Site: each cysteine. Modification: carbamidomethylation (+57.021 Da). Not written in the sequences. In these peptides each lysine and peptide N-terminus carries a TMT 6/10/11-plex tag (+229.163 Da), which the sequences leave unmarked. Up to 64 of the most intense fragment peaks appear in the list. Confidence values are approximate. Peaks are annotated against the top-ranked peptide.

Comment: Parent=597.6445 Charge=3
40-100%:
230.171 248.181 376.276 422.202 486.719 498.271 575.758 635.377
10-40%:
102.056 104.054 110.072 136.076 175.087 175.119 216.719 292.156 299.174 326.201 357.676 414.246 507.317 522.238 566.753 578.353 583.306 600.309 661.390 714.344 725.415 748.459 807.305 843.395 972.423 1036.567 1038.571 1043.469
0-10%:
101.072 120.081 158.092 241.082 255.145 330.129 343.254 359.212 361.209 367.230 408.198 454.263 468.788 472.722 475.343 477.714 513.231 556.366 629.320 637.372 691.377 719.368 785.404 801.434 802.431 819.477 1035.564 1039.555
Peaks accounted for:
m/z 376.276: y1
m/z 507.317: y2
m/z 578.353: y3
m/z 635.377: y4
m/z 748.459: y5
m/z 367.230: b1
m/z 454.263: b2
m/z 583.306: b3
m/z 292.156: b3 2+
m/z 714.344: b4
m/z 357.676: b4 2+
m/z 843.395: b5
m/z 422.202: b5 2+
m/z 972.423: b6
m/z 486.719: b6 2+
m/z 1043.469: b7
m/z 522.238: b7 2+
m/z 477.714: b6-H2O 2+
m/z 513.231: b7-H2O 2+
m/z 330.129: internal EEA
m/z 102.056: imm E
m/z 104.054: imm M
m/z 110.072: imm H
m/z 230.171: tag ion
Shortlist:
#1 HSEMEEAIGAMK - near certain, 99%
Molecular formula: C70[13C]8H129N17[15N]2O24S2
Monoisotopic mass: 1789.9108 Da
Precursor mass error: +0.5 ppm
Protein match: Serine/threonine-protein kinase MRCK beta (Cdc42bpb, Q7TT49)
Position in protein: 748-759
Species: Rattus norvegicus
Neutral mass: 1789.912 Da

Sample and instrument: The sample derives from Rattus norvegicus. Experimental condition: material: adenohypophysis; multiplexed conditions: negative control and GnRH (gonadorelin) treated. The enzyme used for digestion was trypsin. Fragmentation by HCD; spectra measured on Q Exactive HF.